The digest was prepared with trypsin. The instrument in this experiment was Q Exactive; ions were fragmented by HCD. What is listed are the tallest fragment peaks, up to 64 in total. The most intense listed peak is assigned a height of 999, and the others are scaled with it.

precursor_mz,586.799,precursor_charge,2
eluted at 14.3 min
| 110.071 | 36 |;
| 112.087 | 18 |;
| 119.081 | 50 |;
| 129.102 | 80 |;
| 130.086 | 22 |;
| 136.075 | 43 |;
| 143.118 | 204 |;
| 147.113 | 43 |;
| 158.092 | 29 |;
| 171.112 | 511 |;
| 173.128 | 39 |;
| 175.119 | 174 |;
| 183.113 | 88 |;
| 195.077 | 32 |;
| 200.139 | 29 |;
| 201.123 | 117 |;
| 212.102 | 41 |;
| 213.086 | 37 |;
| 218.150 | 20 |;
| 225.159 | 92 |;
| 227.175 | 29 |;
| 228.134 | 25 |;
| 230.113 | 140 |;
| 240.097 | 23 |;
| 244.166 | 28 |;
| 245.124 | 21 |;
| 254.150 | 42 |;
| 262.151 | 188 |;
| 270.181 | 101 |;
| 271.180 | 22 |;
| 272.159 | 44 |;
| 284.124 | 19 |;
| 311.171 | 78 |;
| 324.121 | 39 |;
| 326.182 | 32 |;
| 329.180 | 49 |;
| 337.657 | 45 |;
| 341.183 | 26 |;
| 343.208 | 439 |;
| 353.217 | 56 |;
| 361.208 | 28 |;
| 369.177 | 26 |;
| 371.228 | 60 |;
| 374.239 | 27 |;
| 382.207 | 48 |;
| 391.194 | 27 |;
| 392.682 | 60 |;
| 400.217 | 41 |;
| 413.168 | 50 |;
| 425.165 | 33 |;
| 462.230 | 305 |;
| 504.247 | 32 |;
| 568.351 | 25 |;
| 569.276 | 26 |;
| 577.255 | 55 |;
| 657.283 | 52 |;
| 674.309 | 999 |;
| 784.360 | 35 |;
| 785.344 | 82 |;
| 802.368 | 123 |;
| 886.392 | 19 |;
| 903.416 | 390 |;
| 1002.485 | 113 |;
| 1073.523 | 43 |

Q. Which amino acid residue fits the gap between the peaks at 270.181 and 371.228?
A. Delta = 101.047; match: threonine (T) (residue mass 101.048).

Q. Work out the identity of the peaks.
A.
* 175.119 = y1 +R
* 262.151 = y2 +S
* 391.194 = y3 +E
* 462.230 = y4 +A
* 577.255 = y5 +D
* 674.309 = y6 +P
* 337.657 = y6 2+
* 802.368 = y7 +Q
* 903.416 = y8 +T
* 1002.485 = y9 +V
* 1073.523 = y10 +A
* 171.112 = b2 +VA
* 270.181 = b3 +V
* 371.228 = b4 +T
* 158.092 = y1-NH3
* 245.124 = y2-NH3
* 657.283 = y6-NH3
* 784.360 = y7-H2O
* 785.344 = y7-NH3
* 392.682 = y7-H2O 2+
* 886.392 = y8-NH3
* 353.217 = b4-H2O
* 143.118 = a2
* 173.128 = VT-CO internal
* 183.113 = VT-H2O internal
* 201.123 = VT internal
* 212.102 = TQ-H2O internal
* 213.086 = PD internal
* 230.113 = TQ internal
* 254.150 = AVT-H2O internal
* 272.159 = AVT internal
* 284.124 = PDA internal
* 311.171 = VTQ-H2O internal
* 329.180 = VTQ internal
* 400.217 = AVTQ internal
* 413.168 = PDAE internal
* 112.087 = immonium R-NH3

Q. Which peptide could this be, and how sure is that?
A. VAVTQPDAESR (0.99)

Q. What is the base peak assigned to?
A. The peak at m/z 674.309 comes from y6, that is, the last 6 residues (PDAESR), charge 1+.

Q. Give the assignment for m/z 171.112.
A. The signal at m/z 171.112 corresponds to b2, namely the first 2 residues (VA), charge 1+.

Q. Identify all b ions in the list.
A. b2, b3 and b4.